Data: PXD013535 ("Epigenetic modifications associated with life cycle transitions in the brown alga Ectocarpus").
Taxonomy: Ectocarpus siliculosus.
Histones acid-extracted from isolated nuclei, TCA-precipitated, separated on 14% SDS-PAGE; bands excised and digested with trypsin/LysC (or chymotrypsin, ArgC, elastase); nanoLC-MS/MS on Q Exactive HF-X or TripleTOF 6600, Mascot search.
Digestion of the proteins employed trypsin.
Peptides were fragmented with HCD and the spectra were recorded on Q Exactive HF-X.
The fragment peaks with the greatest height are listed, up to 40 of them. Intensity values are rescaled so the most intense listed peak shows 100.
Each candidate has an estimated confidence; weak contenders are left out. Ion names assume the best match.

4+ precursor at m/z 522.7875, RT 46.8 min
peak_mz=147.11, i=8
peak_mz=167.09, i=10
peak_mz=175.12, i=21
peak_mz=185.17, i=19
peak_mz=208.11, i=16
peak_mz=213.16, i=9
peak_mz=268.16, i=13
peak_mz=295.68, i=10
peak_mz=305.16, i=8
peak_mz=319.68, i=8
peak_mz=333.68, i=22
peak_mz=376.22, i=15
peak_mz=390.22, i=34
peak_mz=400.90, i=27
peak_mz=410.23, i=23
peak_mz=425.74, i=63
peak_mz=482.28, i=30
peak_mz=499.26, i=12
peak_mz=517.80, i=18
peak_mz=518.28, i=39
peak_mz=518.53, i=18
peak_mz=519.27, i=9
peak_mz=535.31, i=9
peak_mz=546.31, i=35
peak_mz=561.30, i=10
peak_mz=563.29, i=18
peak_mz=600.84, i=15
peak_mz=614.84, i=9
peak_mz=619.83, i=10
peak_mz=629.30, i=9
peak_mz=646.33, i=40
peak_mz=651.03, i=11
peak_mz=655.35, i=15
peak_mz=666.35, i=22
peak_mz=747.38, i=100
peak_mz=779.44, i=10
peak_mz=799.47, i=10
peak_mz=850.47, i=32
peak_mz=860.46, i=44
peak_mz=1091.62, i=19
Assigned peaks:
| m/z | ion |
|---|---|
| 175.12 | y1 |
| 646.33 | y5 |
| 747.38 | y6 |
| 860.46 | y7 |
| 499.26 | y8^2 |
| 563.29 | y10^2 |
| 619.83 | y11^2 |
| 655.35 | y12^2 |
| 651.03 | y18^3 |
| 535.31 | b5 |
| 268.16 | b5^2 |
| 666.35 | b6 |
| 333.68 | b6^2 |
| 779.44 | b7 |
| 390.22 | b7^2 |
| 850.47 | b8 |
| 425.74 | b8^2 |
| 482.28 | b9^2 |
| 517.80 | b10^2 |
| 1091.62 | b11 |
| 546.31 | b11^2 |
| 614.84 | b12^2 |
| 410.23 | b12^3 |
| 629.30 | y5-NH3 |
| 167.09 | a2 |
| 518.28 | precursor-H2O^4 |
| 518.53 | precursor-NH3^4 |
Peptide call: HGRIAMLAIAGHLTQQNTR, 99%
PTMs: none
Chemical formula: C88H150N32O25S
Matched intensity: 81%
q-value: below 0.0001
Neutral mass: 2087.121 Da
Residues the ladder does not order: G2-A5, Q15-T18